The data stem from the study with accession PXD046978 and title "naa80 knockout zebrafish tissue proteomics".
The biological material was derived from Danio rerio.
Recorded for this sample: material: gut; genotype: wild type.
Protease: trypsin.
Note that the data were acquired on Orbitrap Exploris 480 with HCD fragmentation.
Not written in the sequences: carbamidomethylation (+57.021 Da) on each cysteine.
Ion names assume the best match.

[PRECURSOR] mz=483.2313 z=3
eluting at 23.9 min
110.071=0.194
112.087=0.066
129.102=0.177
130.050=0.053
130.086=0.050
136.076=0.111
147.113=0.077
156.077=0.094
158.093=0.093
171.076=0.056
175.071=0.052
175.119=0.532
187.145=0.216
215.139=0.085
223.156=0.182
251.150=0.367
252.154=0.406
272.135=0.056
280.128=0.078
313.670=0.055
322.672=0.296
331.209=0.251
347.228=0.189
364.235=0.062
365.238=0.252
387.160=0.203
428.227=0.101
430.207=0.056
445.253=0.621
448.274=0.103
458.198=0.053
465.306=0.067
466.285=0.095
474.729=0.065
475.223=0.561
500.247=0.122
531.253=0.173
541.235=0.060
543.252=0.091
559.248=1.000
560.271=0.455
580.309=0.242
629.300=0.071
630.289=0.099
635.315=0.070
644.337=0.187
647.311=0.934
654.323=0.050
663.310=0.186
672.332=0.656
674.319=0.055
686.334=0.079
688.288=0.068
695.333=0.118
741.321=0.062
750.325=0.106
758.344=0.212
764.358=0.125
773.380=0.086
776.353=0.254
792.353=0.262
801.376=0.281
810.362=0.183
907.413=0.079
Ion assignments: 175.12 -> y1 +R, 331.21 -> y3 +GV, 445.25 -> y4 +N, 647.31 -> y6 +SD, 776.35 -> y7 +E, 430.21 -> b4, 559.25 -> b5 +E, 280.13 -> b5^2+, 672.33 -> b6 +L, 801.38 -> b7 +E, 158.09 -> y1-NH3, 428.23 -> y4-NH3, 543.25 -> y5-NH3, 629.30 -> y6-H2O, 630.29 -> y6-NH3, 758.34 -> y7-H2O, 541.24 -> b5-H2O, 654.32 -> b6-H2O, 531.25 -> a5, 644.34 -> a6, 773.38 -> a7, 272.14 -> DR internal, 458.20 -> DRGE internal, 112.09 -> immonium R-NH3
Candidate peptides:
#1 TDRGELESDNGVR | 99%
Theoretical neutral mass: 1446.6699 Da
Error: +1.5 ppm
Explained intensity: 49%
Bonds covered: 7 of 12
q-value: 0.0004
Source protein: Sodium/potassium-transporting ATPase subunit beta (atp1b1a, Q6NYH5)
Protein positions: 133-145
Neutral mass: 1446.672 Da
Peptide ends: one end was not made by the enzyme
Stretches of unproven order: T1-G4, S8-D9, G11-V12